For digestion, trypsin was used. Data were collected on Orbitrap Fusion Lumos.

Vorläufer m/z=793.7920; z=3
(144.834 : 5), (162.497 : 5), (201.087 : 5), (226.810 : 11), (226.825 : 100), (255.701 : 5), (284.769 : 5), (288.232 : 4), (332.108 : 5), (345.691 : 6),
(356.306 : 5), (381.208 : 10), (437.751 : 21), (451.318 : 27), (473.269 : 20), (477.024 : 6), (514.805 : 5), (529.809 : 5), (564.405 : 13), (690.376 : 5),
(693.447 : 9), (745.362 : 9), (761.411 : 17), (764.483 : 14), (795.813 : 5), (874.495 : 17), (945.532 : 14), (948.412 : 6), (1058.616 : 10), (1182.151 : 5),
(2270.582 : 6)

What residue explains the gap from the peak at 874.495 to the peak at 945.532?
Between the peaks lies a gap of 71.037, matching alanine (A), for which the residue mass is 71.037.

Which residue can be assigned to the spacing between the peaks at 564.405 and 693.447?
Spacing 129.042 -> glutamate (E), residue mass 129.043.

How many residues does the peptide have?
Number of residues: 16.

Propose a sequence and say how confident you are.
[+304.2071]-QQEALALSDELIAELK[+304.2071]
Assignment confidence: secure, 99%

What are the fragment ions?
y1+ +K[+304.2071] at 451.318, y2+ +L at 564.405, y3+ +E at 693.447, y4+ +A at 764.483, b3+ +[+304.2071]-QQE at 690.376, b4+ +A at 761.411, b5+ +L at 874.495, b6+ +A at 945.532, b7+ +L at 1058.616, int. SDE at 332.108